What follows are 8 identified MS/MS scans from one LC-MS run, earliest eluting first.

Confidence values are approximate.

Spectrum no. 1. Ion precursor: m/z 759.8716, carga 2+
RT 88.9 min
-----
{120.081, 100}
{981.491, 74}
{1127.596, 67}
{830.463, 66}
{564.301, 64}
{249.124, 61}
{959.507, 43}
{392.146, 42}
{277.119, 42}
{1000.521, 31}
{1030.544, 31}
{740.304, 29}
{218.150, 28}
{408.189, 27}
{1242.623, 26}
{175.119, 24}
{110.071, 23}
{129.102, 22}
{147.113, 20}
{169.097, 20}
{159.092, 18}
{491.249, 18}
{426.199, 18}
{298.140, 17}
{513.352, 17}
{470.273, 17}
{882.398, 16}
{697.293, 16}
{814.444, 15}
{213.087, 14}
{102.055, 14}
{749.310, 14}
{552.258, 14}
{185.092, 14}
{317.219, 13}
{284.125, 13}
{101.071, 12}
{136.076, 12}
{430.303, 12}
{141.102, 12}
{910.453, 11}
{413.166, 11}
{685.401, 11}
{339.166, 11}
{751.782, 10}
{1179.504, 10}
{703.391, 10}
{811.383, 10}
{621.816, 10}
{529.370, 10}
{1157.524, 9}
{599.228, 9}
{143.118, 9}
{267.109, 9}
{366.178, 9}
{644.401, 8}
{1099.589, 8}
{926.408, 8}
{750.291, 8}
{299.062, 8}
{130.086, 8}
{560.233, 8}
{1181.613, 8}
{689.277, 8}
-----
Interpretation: FEDPAEGEDVLVAK - almost certain, 99%
Fragment matches: imm. F at 120.081, y11 at 1127.596, y8 at 830.463, y11^2 at 564.301, a2 at 249.124, y9 at 959.507, b3 at 392.146, b2 at 277.119, y10 at 1030.544, y2 at 218.150, y12 at 1242.623, y1-H2O at 129.102, y1 at 147.113, int. PA at 169.097, int. PAE at 298.140, int. DP at 213.087, imm. E at 102.055, int. DP-CO at 185.092, y3 at 317.219, int. DPA at 284.125, y4 at 430.303, int. PA-CO at 141.102, int. EDPA at 413.166, y12^2 at 621.816, y5 at 529.370, int. PAEGED at 599.228, y6 at 644.401, y1-NH3 at 130.086, b5 at 560.233, b6 at 689.277

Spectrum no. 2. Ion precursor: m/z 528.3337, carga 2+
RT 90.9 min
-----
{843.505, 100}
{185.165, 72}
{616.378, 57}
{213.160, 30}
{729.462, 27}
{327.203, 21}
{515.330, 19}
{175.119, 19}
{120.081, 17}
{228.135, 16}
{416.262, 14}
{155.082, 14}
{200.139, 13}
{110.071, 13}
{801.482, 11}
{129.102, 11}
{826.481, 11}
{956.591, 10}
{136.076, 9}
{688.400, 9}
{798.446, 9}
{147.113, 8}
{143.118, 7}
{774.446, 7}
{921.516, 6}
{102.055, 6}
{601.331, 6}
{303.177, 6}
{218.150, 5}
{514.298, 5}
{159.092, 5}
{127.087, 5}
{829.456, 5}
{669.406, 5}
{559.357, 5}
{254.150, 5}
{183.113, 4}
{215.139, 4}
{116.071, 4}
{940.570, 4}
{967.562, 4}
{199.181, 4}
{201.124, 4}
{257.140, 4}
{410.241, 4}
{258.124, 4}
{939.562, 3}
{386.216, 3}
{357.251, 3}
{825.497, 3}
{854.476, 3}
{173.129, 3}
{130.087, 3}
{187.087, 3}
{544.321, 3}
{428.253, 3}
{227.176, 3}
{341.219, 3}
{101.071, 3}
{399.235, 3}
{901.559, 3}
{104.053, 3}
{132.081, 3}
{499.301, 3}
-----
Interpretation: VLNITVLQR - almost certain, 99%
Fragment matches: y7 at 843.505, a2 at 185.165, y5 at 616.378, b2 at 213.160, y6 at 729.462, b3 at 327.203, y4 at 515.330, y1 at 175.119, int. LN at 228.135, y3 at 416.262, int. LN-CO at 200.139, y7-NH3 at 826.481, y8 at 956.591, y2 at 303.177, int. TV-H2O at 183.113, int. IT at 215.139, y8-NH3+i at 940.570, int. TV at 201.124, y8-NH3 at 939.562, y7-H2O at 825.497, int. TV-CO at 173.129, int. NITV at 428.253, int. LNI at 341.219, imm. Q at 101.071, y3-NH3 at 399.235

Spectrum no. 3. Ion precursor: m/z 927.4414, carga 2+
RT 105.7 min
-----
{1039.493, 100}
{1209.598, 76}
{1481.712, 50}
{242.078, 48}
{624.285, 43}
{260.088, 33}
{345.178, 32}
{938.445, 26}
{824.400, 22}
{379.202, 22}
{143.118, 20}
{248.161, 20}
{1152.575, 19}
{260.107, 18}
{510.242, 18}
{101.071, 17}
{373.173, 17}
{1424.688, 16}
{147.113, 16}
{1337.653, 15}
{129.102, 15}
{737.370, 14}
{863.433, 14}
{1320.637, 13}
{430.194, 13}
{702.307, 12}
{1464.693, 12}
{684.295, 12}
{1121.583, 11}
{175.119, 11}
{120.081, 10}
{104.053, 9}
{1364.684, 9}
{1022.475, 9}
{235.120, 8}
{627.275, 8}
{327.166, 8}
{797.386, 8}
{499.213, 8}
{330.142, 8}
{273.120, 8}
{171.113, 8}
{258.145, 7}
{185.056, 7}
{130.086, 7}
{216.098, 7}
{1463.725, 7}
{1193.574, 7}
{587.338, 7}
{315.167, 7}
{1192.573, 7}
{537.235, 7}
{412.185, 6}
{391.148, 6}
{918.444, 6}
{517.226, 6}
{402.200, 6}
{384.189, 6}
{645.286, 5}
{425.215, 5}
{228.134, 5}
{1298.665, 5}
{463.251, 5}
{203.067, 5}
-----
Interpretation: DSGIGSQGITNSINMMTK - almost certain, 99%
Fragment matches: y9 at 1039.493, y11 at 1209.598, y14 at 1481.712, b3-H2O at 242.078, y5 at 624.285, b3 at 260.088, a4 at 345.178, y8 at 938.445, y7 at 824.400, y3 at 379.202, int. GI-CO at 143.118, y2 at 248.161, y10 at 1152.575, y4 at 510.242, imm. Q at 101.071, b4 at 373.173, y13 at 1424.688, y1 at 147.113, y12 at 1337.653, y1-H2O at 129.102, y6 at 737.370, y12-NH3 at 1320.637, b5 at 430.194, b8 at 702.307, y14-NH3 at 1464.693, b8-H2O at 684.295, imm. M at 104.053, y9-NH3 at 1022.475, b7-H2O at 627.275, b9-H2O at 797.386, b6-H2O at 499.213, int. GSQG at 330.142, int. GSQ at 273.120, int. GI at 171.113, int. SGI at 258.145, b2-H2O at 185.056, y1-NH3 at 130.086, int. SQ at 216.098, y11-NH3+i at 1193.574, int. NSI at 315.167, y11-NH3 at 1192.573, b5-H2O at 412.185, precursor-H2O^2 at 918.444, b6 at 517.226, a5 at 402.200, b7 at 645.286, int. IN at 228.134, b2 at 203.067

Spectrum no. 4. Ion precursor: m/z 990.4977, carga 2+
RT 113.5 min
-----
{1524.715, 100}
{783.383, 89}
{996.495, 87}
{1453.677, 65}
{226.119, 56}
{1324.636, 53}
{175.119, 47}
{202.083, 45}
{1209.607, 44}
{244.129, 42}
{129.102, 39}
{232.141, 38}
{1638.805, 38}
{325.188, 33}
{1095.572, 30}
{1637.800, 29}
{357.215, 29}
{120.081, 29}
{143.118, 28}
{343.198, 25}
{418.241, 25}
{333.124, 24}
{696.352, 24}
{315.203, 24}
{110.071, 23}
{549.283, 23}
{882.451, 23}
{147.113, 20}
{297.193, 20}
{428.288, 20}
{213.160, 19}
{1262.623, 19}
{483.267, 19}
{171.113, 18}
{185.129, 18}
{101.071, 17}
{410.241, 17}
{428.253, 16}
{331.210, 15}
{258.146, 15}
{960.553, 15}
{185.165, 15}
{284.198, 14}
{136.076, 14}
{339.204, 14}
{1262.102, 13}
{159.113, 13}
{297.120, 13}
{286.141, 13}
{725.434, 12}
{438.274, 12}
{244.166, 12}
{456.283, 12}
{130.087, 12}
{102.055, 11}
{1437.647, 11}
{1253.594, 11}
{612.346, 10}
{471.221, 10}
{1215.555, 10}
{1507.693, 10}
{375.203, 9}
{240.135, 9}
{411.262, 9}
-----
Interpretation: VGSVLGEENVNVSFMSVGR - almost certain, 99%
Fragment matches: y14 at 1524.715, y7 at 783.383, y9 at 996.495, b3-H2O at 226.119, y1 at 175.119, y11 at 1209.607, b3 at 244.129, a2 at 129.102, y2 at 232.141, y15+i at 1638.805, b4-H2O at 325.188, y10 at 1095.572, y15 at 1637.800, int. GSVL at 357.215, imm. F at 120.081, int. LG-CO at 143.118, b4 at 343.198, y4 at 418.241, y6 at 696.352, a4 at 315.203, y5 at 549.283, y8 at 882.451, a5 at 428.288, int. VL at 213.160, int. LG at 171.113, y3 at 331.210, int. VL-CO at 185.165, b5-H2O at 438.274, b5 at 456.283, imm. E at 102.055, y14-NH3 at 1507.693

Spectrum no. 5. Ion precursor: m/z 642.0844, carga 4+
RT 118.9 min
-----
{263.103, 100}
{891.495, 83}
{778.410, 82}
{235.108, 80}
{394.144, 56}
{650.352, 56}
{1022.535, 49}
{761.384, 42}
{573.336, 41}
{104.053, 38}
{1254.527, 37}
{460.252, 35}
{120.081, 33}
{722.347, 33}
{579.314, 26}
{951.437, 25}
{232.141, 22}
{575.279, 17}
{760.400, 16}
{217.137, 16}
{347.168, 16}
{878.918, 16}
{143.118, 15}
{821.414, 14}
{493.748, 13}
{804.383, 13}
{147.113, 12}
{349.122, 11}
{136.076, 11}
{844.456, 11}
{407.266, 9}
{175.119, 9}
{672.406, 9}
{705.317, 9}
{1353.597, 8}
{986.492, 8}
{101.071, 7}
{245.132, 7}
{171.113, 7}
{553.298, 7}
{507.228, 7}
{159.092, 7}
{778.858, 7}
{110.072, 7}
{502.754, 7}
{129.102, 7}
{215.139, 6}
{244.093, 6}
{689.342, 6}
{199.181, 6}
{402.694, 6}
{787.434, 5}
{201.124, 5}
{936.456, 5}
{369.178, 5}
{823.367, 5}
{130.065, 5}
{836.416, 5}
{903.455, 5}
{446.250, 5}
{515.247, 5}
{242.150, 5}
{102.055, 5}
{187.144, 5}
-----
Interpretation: HHMLADVVTIIGTQDIVFGEVDR - highly likely, 90%
Fragment matches: imm. M at 104.053, imm. F at 120.081, y6 at 722.347, y5 at 575.279, y7 at 821.414, b9-H2O^2 at 493.748, b7 at 804.383, y1 at 175.119, b6 at 705.317, b9-H2O at 986.492, imm. Q at 101.071, imm. H at 110.072, b9^2 at 502.754, b7^2 at 402.694, b8 at 903.455, imm. E at 102.055

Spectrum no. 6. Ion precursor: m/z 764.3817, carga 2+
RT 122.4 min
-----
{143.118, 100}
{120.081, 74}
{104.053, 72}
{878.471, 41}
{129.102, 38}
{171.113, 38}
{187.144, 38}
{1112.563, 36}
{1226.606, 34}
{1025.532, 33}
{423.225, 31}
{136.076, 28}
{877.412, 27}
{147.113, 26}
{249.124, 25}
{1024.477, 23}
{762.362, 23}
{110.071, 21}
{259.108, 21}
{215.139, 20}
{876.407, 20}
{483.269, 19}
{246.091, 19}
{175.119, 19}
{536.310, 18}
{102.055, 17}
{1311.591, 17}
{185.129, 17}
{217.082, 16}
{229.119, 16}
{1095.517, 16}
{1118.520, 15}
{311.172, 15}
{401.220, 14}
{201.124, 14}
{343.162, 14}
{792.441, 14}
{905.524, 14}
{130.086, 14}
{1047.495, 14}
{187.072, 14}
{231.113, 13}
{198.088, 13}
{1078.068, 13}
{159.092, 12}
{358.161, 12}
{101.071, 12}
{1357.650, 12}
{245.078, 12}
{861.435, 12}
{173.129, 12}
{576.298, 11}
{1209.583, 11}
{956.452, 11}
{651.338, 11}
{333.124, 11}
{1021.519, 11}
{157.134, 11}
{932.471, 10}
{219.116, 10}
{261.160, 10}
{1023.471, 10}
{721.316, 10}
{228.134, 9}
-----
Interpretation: GIMNSFINDIFEK - almost certain, 99%
Fragment matches: a2 at 143.118, imm. F at 120.081, imm. M at 104.053, y7 at 878.471, y1-H2O at 129.102, b2 at 171.113, y9 at 1112.563, y10 at 1226.606, y8 at 1025.532, y3 at 423.225, y1 at 147.113, int. MN at 246.091, y4 at 536.310, imm. E at 102.055, int. DI at 229.119, int. DI-CO at 201.124, int. IND at 343.162, y1-NH3 at 130.086, y11 at 1357.650, y7-NH3 at 861.435, y10-NH3 at 1209.583, y5 at 651.338, int. MNS at 333.124, int. FI at 261.160, int. IN at 228.134

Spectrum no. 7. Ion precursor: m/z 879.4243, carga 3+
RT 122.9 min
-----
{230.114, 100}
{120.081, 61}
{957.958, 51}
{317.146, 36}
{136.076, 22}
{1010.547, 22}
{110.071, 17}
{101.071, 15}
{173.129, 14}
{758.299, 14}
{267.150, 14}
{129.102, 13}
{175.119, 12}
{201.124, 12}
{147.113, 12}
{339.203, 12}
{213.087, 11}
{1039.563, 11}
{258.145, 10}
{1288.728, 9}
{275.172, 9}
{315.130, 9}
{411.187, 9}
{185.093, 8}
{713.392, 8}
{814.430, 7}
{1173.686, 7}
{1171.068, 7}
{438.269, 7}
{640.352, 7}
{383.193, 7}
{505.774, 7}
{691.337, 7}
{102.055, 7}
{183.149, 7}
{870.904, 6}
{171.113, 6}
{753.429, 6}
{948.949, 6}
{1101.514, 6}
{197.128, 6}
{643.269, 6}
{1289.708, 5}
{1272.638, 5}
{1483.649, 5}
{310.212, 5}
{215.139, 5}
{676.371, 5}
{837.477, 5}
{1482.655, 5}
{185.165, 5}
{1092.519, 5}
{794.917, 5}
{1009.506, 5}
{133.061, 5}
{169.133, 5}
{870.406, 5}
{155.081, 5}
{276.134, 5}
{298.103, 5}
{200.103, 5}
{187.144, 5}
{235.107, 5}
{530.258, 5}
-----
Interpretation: QADLFFPPDFADDFPVAMQISHK - highly likely, 90%
Fragment matches: imm. F at 120.081, y17^2 at 957.958, y9 at 1010.547, imm. H at 110.071, a1 at 101.071, y2-NH3 at 267.150, y1-H2O at 129.102, y1 at 147.113, b3 at 315.130, b4-NH3 at 411.187, y7 at 814.430, int. PVAMQI at 640.352, y9^2 at 505.774, y17-H2O^2 at 948.949, int. PPDFAD at 643.269, y11 at 1272.638, b3-NH3 at 298.103, b2 at 200.103

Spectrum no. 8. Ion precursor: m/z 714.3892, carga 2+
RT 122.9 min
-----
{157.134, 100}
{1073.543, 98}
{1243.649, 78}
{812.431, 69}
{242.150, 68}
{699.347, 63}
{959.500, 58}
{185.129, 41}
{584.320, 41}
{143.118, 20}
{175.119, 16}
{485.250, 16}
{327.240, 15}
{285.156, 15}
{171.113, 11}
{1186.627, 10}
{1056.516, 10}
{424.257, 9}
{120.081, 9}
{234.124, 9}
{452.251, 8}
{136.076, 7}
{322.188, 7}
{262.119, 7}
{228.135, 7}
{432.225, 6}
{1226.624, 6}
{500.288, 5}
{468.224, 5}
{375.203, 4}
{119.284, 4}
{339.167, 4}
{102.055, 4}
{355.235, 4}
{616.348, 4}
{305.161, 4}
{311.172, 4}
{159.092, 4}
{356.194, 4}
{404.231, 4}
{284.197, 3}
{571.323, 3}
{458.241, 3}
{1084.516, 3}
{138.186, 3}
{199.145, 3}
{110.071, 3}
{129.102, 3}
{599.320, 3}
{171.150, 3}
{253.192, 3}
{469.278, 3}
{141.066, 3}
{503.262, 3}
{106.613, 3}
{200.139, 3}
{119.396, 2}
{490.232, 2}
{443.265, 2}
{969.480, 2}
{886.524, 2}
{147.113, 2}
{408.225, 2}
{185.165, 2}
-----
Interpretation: AIGLNFIDVYFR - almost certain, 99%
Fragment matches: a2 at 157.134, y8 at 1073.543, y10 at 1243.649, y6 at 812.431, b3 at 242.150, y5 at 699.347, y7 at 959.500, b2 at 185.129, y4 at 584.320, int. IG-CO at 143.118, y1 at 175.119, y3 at 485.250, a4 at 327.240, int. GLN at 285.156, int. IG at 171.113, y9 at 1186.627, y8-NH3 at 1056.516, imm. F at 120.081, int. NF-CO at 234.124, b5-NH3 at 452.251, imm. Y at 136.076, y2 at 322.188, int. NF at 262.119, int. LN at 228.135, int. GLNF at 432.225, y10-NH3 at 1226.624, y3-NH3 at 468.224, int. LNF at 375.203, b4 at 355.235, b6 at 616.348, y2-NH3 at 305.161, int. IGL at 284.197, b6-NH3 at 599.320, b5 at 469.278, int. LN-CO at 200.139, int. NFID at 490.232

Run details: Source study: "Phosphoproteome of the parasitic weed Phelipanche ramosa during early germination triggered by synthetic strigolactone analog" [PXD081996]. The study examines protein phosphorylation changes in conditioned seeds of the root parasitic weed branched broomrape during early germination induced by the synthetic strigolactone analog rac-GR24. Conditioned seeds were treated with GR24 or water for 30 min and 6 h, and peptides before and after phosphopeptide enrichment were profiled. Only one run is deposited here. Proteolytic enzyme: trypsin. Fragment spectra were generated by HCD and measured on Orbitrap Exploris 240.